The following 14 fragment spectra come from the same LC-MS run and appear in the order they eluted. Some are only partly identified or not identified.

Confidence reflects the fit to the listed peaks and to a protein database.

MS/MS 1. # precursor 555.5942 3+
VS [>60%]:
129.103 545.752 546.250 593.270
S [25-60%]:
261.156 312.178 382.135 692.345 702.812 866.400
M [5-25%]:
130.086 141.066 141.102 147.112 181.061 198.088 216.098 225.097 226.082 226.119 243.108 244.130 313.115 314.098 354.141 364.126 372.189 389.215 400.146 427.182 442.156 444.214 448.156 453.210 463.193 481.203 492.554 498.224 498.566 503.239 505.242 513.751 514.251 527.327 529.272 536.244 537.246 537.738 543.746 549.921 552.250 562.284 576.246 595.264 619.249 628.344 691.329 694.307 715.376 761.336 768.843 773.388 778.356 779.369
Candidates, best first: {"KDTNEK[+57.0215]NSESVDNK": 0.45, "KD[+57.0215]TNEKNSESVDNK": 0.15, "KDTNE[+57.0215]KNSESVDNK": 0.10}
These differ only in where the modification sits.
Fragment annotation (first sequence):
* 129.103 = y1-H2O
* 130.086 = y1-NH3
* 147.112 = y1
* 226.119 = b2-H2O
* 244.130 = b2
* 261.156 = y2
* 444.214 = b7++
* 543.746 = b9-NH3++
* 549.921 = prec-NH3+++
* 552.250 = b9++
* 562.284 = y5
* 595.264 = y10-NH3++
* 691.329 = y6
* 694.307 = b12-NH3++
* 702.812 = b12++
* 761.336 = y7-NH3
* 768.843 = y13++
* 773.388 = b6
* 778.356 = y7

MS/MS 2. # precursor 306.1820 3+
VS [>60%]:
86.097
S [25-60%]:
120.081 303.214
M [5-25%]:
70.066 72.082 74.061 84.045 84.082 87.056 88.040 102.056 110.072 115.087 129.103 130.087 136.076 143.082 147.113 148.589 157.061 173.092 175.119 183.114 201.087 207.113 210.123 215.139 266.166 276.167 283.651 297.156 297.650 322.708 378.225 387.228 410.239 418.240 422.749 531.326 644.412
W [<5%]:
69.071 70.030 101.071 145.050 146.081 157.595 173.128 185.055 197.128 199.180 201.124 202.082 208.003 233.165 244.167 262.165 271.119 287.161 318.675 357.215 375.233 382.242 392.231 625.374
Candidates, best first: {"AAELLDKR at M+1": 0.99}
Fragment annotation:
* 84.045 = imm. E-H2O
* 84.082 = imm. K-NH3
* 86.097 = imm. L/I
* 88.040 = imm. D
* 102.056 = imm. E
* 115.087 = a2
* 143.082 = b2
* 173.092 = int AE-CO
* 175.119 = y1
* 201.087 = int AE
* 266.166 = y4++
* 303.214 = y2
* 322.708 = y5++
* 357.215 = int LDK
* 378.225 = y6-H2O++
* 387.228 = y6++
* 418.240 = y3
* 422.749 = y7++
* 531.326 = y4
* 644.412 = y5

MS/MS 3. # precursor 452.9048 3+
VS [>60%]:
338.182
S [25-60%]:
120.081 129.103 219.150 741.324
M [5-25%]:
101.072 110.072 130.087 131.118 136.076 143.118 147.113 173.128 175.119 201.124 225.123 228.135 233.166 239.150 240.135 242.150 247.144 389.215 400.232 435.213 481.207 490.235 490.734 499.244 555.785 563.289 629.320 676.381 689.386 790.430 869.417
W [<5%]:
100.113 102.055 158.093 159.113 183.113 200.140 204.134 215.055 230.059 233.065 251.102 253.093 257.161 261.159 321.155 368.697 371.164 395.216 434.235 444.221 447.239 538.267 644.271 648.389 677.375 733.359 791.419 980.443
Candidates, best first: {"VFLQKPYNM[+31.9898]GK": 0.90}
Fragment annotation:
* 101.072 = imm. Q
* 120.081 = imm. F
* 129.103 = y1-H2O
* 130.087 = y1-NH3
* 136.076 = imm. Y
* 147.113 = y1
* 204.134 = y2
* 219.150 = a2
* 233.166 = int FL-CO
* 242.150 = int LQ
* 247.144 = b2
* 257.161 = int QK
* 261.159 = int FL
* 371.164 = y6++
* 389.215 = int FLQ
* 435.213 = y7++
* 481.207 = y4
* 490.734 = y8-NH3++
* 499.244 = y8++
* 555.785 = y9++
* 629.320 = y10++
* 644.271 = y5
* 741.324 = y6
* 869.417 = y7
* 980.443 = y8-NH3

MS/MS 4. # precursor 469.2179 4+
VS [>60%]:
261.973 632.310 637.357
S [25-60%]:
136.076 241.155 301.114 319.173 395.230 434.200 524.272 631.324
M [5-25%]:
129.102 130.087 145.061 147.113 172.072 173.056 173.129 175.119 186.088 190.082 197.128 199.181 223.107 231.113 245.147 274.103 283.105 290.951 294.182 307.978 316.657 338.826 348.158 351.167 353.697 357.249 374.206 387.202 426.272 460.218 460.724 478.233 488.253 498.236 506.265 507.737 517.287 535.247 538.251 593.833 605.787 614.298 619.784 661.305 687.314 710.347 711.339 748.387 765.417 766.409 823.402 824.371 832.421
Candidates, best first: {"SGEYHLHPPGYTTN[+0.9840]GSR": 0.90}
Fragment annotation:
* 136.076 = imm. Y
* 145.061 = b2
* 175.119 = y1
* 274.103 = b3
* 319.173 = y3
* 434.200 = y4
* 535.247 = y5
* 538.251 = b10++
* 619.784 = b11++
* 661.305 = b12-H2O++
* 687.314 = b6
* 710.347 = y13-H2O++
* 824.371 = b7

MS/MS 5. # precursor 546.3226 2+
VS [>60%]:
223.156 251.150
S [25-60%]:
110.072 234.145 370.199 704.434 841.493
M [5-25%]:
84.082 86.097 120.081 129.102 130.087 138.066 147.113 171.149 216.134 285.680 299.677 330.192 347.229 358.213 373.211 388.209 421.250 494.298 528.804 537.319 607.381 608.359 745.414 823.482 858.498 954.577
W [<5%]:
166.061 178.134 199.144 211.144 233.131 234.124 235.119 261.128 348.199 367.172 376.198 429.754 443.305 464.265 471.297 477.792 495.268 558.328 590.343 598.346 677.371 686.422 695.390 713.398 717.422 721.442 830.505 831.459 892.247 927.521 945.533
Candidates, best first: {"HLHPLFLSK": 0.99}
Fragment annotation:
* 84.082 = imm. K-NH3
* 86.097 = imm. L/I
* 110.072 = imm. H
* 120.081 = imm. F
* 129.102 = y1-H2O
* 130.087 = y1-NH3
* 147.113 = y1
* 211.144 = int PL
* 216.134 = y2-H2O
* 223.156 = a2
* 234.145 = y2
* 235.119 = int HP
* 251.150 = b2
* 299.677 = b5++
* 347.229 = y3
* 358.213 = int PLF
* 370.199 = b3-H2O
* 373.211 = b6++
* 388.209 = b3
* 421.250 = y7++
* 429.754 = b7++
* 464.265 = b8-H2O++
* 471.297 = int PLFL
* 477.792 = y8++
* 494.298 = y4
* 495.268 = int HPLF
* 537.319 = prec-H2O++
* 558.328 = int PLFLS
* 598.346 = b5
* 607.381 = y5
* 686.422 = y6-H2O
* 704.434 = y6
* 717.422 = a6
* 745.414 = b6
* 823.482 = y7-H2O
* 830.505 = a7
* 841.493 = y7
* 858.498 = b7
* 927.521 = b8-H2O
* 945.533 = b8
* 954.577 = y8

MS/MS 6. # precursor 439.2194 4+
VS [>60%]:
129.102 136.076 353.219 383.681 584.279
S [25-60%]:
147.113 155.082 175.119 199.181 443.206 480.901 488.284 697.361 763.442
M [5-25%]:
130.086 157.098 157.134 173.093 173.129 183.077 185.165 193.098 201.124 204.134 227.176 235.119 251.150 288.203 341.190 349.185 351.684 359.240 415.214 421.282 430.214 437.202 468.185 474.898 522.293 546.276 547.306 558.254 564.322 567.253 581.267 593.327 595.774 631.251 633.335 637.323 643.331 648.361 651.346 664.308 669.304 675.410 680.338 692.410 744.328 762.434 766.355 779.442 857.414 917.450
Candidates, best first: {"EALLHTD[+57.0215]GYINEHGK": 0.60, "EALLH[+57.0215]TDGYINEHGK": 0.10}
These differ only in where the modification sits.
Fragment annotation (first sequence):
* 129.102 = y1-H2O
* 130.086 = y1-NH3
* 136.076 = imm. Y
* 147.113 = y1
* 173.093 = a2
* 183.077 = b2-H2O
* 204.134 = y2
* 341.190 = y3
* 349.185 = y6++
* 443.206 = y11+++
* 468.185 = int HTD[+57.0215]G
* 480.901 = y12+++
* 567.253 = y5-NH3
* 584.279 = y5
* 595.774 = y10++
* 664.308 = y11++
* 680.338 = y6-NH3
* 697.361 = y6
* 917.450 = y8

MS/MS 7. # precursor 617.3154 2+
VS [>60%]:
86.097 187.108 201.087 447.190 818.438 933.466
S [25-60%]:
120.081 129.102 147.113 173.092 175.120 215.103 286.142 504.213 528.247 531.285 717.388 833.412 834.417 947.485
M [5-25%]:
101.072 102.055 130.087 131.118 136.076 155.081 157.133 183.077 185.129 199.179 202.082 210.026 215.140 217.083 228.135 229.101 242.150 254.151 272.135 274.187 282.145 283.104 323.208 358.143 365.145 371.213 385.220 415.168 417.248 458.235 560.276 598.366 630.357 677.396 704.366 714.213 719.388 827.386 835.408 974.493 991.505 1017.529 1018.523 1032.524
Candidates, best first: {"EAVDTSVNLER at M+1": 0.99}
Fragment annotation:
* 86.097 = imm. L/I
* 102.055 = a1
* 173.092 = a2
* 175.120 = y1
* 183.077 = b2-H2O
* 201.087 = b2
* 282.145 = b3-H2O
* 286.142 = int AVD
* 417.248 = y3
* 458.235 = y8-H2O++
* 531.285 = y4
* 630.357 = y5
* 717.388 = y6
* 818.438 = y7
* 933.466 = y8
* 1032.524 = y9

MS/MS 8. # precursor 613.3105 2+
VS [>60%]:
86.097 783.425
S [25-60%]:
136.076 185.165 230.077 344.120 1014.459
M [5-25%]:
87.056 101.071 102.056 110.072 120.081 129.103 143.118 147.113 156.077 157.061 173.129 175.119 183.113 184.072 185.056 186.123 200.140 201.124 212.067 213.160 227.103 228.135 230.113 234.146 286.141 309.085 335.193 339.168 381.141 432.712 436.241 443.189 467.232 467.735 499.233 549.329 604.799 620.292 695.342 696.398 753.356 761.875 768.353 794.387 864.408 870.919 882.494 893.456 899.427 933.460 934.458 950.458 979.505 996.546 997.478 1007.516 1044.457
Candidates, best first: {"N[+0.9840]NNVSFLTTSK": 0.60, "NN[+0.9840]NVSFLTTSK": 0.35}
These differ only in where the modification sits.
Fragment annotation (first sequence):
* 86.097 = imm. L/I
* 87.056 = imm. N
* 120.081 = imm. F
* 129.103 = y1-H2O
* 147.113 = y1
* 212.067 = b2-H2O
* 230.077 = b2
* 234.146 = y2
* 335.193 = y3
* 344.120 = b3
* 436.241 = y4
* 443.189 = b4
* 549.329 = y5
* 604.799 = prec-NH3++
* 696.398 = y6
* 783.425 = y7
* 882.494 = y8
* 979.505 = y9-NH3
* 996.546 = y9

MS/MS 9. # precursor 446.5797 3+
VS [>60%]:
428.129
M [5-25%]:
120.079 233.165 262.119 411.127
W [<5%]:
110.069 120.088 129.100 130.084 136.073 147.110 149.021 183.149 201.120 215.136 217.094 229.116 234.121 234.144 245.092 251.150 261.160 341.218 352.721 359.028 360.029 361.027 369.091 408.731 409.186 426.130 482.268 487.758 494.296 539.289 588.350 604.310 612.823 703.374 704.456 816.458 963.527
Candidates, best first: {"IFNFLDK[+57.0215]QQK": 0.70}
Fragment annotation:
* 120.079 = imm. F
* 233.165 = a2
* 261.160 = b2
* 408.731 = y6++
* 409.186 = int FNF
* 482.268 = y7++
* 539.289 = y8++
* 588.350 = y4
* 604.310 = y9-NH3++
* 612.823 = y9++
* 703.374 = y5
* 816.458 = y6
* 963.527 = y7

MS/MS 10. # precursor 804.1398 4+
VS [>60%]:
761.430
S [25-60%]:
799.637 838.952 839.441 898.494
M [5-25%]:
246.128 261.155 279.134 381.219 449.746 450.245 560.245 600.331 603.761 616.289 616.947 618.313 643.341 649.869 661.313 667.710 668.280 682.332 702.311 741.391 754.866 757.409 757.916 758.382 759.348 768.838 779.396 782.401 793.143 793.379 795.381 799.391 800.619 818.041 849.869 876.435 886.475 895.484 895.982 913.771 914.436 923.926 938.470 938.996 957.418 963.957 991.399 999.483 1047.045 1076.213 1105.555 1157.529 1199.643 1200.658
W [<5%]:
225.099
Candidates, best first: {"TNEKNDC[+57.0215]EKSESIYSQVTSLHPAYIAAR at M+2": 0.90}
Fragment annotation:
* 381.219 = y7++
* 449.746 = y8++
* 450.245 = y8++ iso1
* 560.245 = b9++
* 600.331 = y11++
* 603.761 = b10++
* 649.869 = y12++
* 668.280 = b11++
* 702.311 = b6
* 757.409 = y14++
* 757.916 = y14++ iso1
* 761.430 = y7
* 799.391 = prec-NH3++++
* 799.637 = prec-NH3++++ iso1
* 838.952 = y15++
* 849.869 = b14++
* 886.475 = y16-H2O++
* 895.484 = y16++
* 895.982 = y16++ iso1
* 898.494 = y8
* 913.771 = y24+++
* 938.996 = y17++
* 957.418 = b16++
* 999.483 = y26+++
* 1047.045 = y19++
* 1157.529 = b20++
* 1199.643 = y11

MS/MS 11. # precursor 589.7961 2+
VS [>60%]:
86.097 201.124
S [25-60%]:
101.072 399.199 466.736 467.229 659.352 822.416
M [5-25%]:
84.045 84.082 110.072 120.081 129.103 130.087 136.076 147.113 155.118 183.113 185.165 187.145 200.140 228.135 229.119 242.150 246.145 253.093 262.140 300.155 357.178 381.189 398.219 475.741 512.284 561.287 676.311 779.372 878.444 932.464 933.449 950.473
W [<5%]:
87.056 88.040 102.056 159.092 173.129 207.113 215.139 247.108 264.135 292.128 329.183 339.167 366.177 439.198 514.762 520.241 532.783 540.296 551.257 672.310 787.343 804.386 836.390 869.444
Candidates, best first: {"N[+0.9840]LQYFIHDK": 0.95}
Fragment annotation:
* 84.045 = imm. Q-NH3
* 84.082 = imm. K-NH3
* 86.097 = imm. L/I
* 88.040 = a1
* 101.072 = imm. Q
* 110.072 = imm. H
* 120.081 = imm. F
* 129.103 = y1-H2O
* 130.087 = y1-NH3
* 136.076 = imm. Y
* 147.113 = y1
* 201.124 = a2
* 229.119 = b2
* 242.150 = int LQ
* 253.093 = int HD
* 262.140 = y2
* 264.135 = int QY-CO
* 292.128 = int QY
* 329.183 = a3
* 339.167 = b3-H2O
* 357.178 = b3
* 366.177 = int IHD
* 381.189 = y3-H2O
* 398.219 = int FIH
* 399.199 = y3
* 439.198 = int QYF
* 466.736 = y7-H2O++
* 467.229 = y7-NH3++
* 475.741 = y7++
* 512.284 = y4
* 520.241 = b4
* 659.352 = y5
* 822.416 = y6
* 932.464 = y7-H2O
* 933.449 = y7-NH3
* 950.473 = y7

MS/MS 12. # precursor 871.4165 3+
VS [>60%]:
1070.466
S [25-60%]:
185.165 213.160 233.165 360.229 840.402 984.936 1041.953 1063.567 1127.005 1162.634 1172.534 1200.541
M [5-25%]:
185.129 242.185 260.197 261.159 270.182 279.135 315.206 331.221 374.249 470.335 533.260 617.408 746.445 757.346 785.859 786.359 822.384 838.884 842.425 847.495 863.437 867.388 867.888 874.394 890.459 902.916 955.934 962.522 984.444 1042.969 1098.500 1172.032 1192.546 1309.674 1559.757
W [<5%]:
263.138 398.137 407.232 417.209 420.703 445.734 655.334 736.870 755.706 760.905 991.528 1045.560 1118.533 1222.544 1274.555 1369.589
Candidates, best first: {"VIFLGDYAYGGETTID[+57.0215]GYSSDRR": 0.40, "VIFLGDYAYGGE[+57.0215]TTIDGYSSDRR": 0.25}
These differ only in where the modification sits.
Fragment annotation (first sequence):
* 185.165 = a2
* 213.160 = b2
* 233.165 = int IF-CO
* 261.159 = int IF
* 331.221 = y2
* 360.229 = b3
* 420.703 = y7++
* 757.346 = y13++
* 785.859 = y14++
* 786.359 = y14++ iso1
* 822.384 = y7-H2O
* 840.402 = y7
* 867.388 = y15++
* 867.888 = y15++ iso1
* 902.916 = y16++
* 984.444 = y17++
* 1041.953 = y18++
* 1070.466 = y19++
* 1127.005 = y20++
* 1200.541 = y21++

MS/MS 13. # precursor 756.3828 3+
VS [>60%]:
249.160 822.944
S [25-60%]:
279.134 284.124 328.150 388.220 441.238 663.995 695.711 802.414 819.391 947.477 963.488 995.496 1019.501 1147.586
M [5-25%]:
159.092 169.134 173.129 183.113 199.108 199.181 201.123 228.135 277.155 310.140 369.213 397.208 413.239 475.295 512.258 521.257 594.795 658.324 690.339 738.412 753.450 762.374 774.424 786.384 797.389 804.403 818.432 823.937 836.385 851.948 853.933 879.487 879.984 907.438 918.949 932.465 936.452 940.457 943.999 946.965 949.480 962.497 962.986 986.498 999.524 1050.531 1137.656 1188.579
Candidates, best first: {"YIPGEIASTFHTFPVM[+15.9949]APGSK at M+1": 0.90}
Fragment annotation:
* 249.160 = a2
* 277.155 = b2
* 284.124 = int PGE
* 388.220 = y4
* 397.208 = int IPGE
* 512.258 = int PVM[+15.9949]AP
* 663.995 = y19+++
* 738.412 = y8-CH4SO
* 797.389 = y15++
* 802.414 = y8
* 853.933 = y16++
* 932.465 = b9
* 946.965 = y18++
* 949.480 = y9
* 963.488 = y19-CH4SO++
* 995.496 = y19++
* 1050.531 = y10

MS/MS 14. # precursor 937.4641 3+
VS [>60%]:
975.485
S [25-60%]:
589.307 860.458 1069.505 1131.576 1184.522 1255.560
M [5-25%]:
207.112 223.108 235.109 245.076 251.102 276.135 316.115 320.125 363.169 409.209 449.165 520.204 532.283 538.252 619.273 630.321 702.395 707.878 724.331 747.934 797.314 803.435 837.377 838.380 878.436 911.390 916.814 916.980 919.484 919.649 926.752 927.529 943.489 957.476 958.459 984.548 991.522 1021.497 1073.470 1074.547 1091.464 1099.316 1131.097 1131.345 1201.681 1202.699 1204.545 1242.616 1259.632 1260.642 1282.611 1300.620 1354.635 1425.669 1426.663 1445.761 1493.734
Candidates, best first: {"SYYGENTLYLLSFQGVN[+0.9840]GTLGGNSVR": 0.99}
Fragment annotation:
* 207.112 = int SF-CO
* 223.108 = a2
* 235.109 = int SF
* 251.102 = b2
* 276.135 = int FQ
* 363.169 = int SFQ
* 532.283 = y5
* 589.307 = y6
* 630.321 = y13++
* 702.395 = y7
* 797.314 = b7-H2O
* 803.435 = y8
* 860.458 = y9
* 957.476 = y10-H2O
* 958.459 = y10-NH3
* 975.485 = y10
* 1074.547 = y11
* 1091.464 = b9
* 1131.576 = y12
* 1204.545 = b10
* 1242.616 = y13-NH3
* 1259.632 = y13
* 1260.642 = y13 iso1
* 1300.620 = b11-NH3
* 1493.734 = y15

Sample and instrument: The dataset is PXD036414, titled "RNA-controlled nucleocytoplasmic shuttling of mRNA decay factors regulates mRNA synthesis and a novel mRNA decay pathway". The biological source of the sample is Saccharomyces cerevisiae. Experimental condition: treatment: anti-FLAG pull-down (bait Xrn1-FLAG); extract: SDS-PAGE in-gel tryptic digest. Digest: trypsin. Fragment spectra were generated by HCD and measured on Q Exactive.